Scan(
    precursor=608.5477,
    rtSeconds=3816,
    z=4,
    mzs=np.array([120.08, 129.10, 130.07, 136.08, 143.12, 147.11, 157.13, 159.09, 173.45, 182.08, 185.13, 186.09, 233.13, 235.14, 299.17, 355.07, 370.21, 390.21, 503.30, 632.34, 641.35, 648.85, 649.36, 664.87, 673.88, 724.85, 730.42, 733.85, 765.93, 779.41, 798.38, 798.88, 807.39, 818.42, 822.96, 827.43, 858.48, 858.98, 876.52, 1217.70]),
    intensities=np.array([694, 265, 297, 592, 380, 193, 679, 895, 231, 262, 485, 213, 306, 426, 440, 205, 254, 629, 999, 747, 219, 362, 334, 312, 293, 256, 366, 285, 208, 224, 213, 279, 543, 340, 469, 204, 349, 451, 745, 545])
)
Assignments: 390.21 (y3) | 503.30 (y4) | 632.34 (y5) | 818.42 (y6) | 733.85 (b12++) | 807.39 (b13++) | 724.85 (b12-H2O++) | 798.38 (b13-H2O++) | 120.08 (imm. F) | 159.09 (imm. W) | 798.88 (b13-H2O++ isotope)
Candidate peptides: {"EKKDEDWHPTSIFWELTNR": "90%"}
Modifications: none
Chemical formula: C110H159N29O34
Monoisotopic mass: 2430.1604 Da
Mass error: +0.5 ppm
Cleavages seen: 5 of 18
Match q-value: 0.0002
Residues the ladder does not order: E1-I12, T17-R19

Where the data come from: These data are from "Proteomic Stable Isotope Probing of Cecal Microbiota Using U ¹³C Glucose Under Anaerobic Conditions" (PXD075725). The protease used was trypsin. Instrument and fragmentation method: Orbitrap Fusion Lumos, HCD.